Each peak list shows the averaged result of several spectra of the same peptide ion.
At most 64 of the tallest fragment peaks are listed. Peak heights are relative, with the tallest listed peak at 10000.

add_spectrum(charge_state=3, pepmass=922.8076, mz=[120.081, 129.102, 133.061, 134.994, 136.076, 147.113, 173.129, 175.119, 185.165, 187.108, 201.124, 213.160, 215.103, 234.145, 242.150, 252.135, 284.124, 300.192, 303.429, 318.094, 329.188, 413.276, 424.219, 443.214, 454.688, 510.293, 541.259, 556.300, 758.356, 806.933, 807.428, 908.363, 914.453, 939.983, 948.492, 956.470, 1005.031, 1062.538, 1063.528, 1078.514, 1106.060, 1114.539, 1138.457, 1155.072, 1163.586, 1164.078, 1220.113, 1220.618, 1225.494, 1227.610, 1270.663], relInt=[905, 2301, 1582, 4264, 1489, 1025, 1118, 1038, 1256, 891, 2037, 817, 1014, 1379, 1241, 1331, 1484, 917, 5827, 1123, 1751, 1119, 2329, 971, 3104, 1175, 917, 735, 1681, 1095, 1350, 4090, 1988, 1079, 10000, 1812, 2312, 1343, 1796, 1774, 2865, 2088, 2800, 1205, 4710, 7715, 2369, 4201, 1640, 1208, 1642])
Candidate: IDVLDSDIPADTGVKIGTPFSDLYSK (0.99)
Formula: C124H196N28O43 | Theoretical neutral mass: 2765.4011 Da | Matched intensity: 63% | Protein match: Uncharacterized protein YfeY (yfeY, P76537) | Location: 107-132 | Species: Escherichia coli | Stretches of unproven order: I1-V3, P9-D11, T12-K15, G17-T18, P19-D22, L23-Y24
Annotation: immonium F (120.081), y1-H2O (129.102), immonium Y (136.076), y1 (147.113), int VL-CO (185.165), int DV-CO (187.108), a2 (201.124), int VL (213.160), int DV (215.103), y2 (234.145), int PAD (284.124), a3 (300.192), int DSD (318.094), int DVLD (443.214), y4 (510.293), int PADTGV (541.259), b5 (556.300), b7 (758.356), y15²⁺ (806.933), y15²⁺ 13C (807.428), y18-NH3²⁺ (939.983), y18²⁺ (948.492), y8 (956.470), y19²⁺ (1005.031), y20²⁺ (1062.538), y21²⁺ (1106.060), y10 (1114.539), y22-NH3²⁺ (1155.072), y22²⁺ (1163.586), y22²⁺ 13C (1164.078), y23²⁺ (1220.113), y23²⁺ 13C (1220.618), y11 (1227.610)

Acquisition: Species of origin: Escherichia coli. Fragmentation was done with HCD.